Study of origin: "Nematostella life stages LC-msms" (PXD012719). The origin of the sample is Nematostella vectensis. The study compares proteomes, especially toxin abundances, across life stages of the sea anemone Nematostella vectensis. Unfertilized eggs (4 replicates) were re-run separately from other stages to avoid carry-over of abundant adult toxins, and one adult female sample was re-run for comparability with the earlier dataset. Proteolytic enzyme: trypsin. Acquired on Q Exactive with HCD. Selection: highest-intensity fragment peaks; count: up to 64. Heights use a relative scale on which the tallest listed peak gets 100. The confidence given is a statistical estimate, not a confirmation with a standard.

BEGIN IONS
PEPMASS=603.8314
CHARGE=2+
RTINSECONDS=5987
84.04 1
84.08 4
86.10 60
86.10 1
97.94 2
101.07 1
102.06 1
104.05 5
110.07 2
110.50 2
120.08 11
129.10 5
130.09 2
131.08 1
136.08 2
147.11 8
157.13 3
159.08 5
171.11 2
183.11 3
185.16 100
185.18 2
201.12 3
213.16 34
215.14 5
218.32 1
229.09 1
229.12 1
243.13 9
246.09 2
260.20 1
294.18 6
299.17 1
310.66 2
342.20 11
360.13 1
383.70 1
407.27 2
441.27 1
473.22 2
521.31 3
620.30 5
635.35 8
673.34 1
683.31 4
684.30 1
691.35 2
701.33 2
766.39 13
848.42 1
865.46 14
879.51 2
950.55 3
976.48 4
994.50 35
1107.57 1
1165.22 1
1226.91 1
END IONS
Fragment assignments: 147.11: y1, 294.18: y2, 407.27: y3, 521.31: y4, 635.35: y5, 766.39: y6, 383.70: y6++, 865.46: y7, 994.50: y8, 1107.57: y9, 213.16: b2, 342.20: b3, 441.27: b4, 129.10: y1-H2O, 130.09: y1-NH3, 976.48: y8-H2O, 185.16: a2, 201.12: int EV-CO, 215.14: int IE-CO, 229.09: int NN, 229.12: int EV, 243.13: int IE, 246.09: int MN, 360.13: int MNN, 473.22: int MNNL, 84.04: imm E-H2O, 84.08: imm K-NH3, 86.10: imm L/I, 102.06: imm E, 104.05: imm M, 120.08: imm F
Putative peptide: VIEVMNNLFK
Est. probability: 99%
Formula: C55H91N13O15S; Backbone bonds with an ion: 9 of 9; Protein match: Programmed cell death protein 4 (NEMVEDRAFT_v1g233387, A7SMV1); Protein positions: 356-365; Neutral mass: 1205.648 Da; Order not fixed by the main ion series: none